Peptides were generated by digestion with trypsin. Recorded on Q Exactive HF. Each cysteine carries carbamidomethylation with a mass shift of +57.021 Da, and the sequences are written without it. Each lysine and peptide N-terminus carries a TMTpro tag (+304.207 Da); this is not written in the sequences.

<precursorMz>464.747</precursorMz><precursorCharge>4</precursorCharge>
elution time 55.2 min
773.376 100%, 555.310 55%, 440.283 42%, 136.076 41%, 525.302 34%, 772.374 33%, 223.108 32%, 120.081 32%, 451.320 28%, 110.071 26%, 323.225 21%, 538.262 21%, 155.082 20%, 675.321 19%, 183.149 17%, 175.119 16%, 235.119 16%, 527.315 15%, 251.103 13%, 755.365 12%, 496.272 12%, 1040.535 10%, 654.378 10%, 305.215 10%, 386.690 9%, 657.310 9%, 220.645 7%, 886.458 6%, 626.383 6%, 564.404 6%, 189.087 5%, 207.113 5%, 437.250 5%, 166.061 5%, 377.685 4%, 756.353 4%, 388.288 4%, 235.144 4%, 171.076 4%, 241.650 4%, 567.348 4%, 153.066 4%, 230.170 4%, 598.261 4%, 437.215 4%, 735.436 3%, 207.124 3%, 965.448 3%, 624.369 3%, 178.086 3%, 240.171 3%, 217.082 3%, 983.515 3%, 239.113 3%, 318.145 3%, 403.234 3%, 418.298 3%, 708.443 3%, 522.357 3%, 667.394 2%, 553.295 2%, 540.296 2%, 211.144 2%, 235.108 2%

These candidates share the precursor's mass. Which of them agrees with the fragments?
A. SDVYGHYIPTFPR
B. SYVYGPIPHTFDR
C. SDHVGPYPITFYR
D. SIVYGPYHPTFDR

B: SYVYGPIPHTFDR. Matching the b and y ions to the spectrum gives 1 for A, 8 for B, 1 for C and 5 for D.

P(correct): 0.99
Assignments: 110.071 imm. H, 120.081 imm. F, 136.076 imm. Y, 175.119 y1, 305.215 cleaved tag, 318.145 int YGP, 377.685 y6-H2O 2+, 386.690 y6 2+, 437.215 y3, 527.315 a2, 538.262 y4, 555.310 b2, 598.261 int PHTFD, 626.383 a3, 654.378 b3, 657.310 y5-H2O, 675.321 y5, 772.374 y6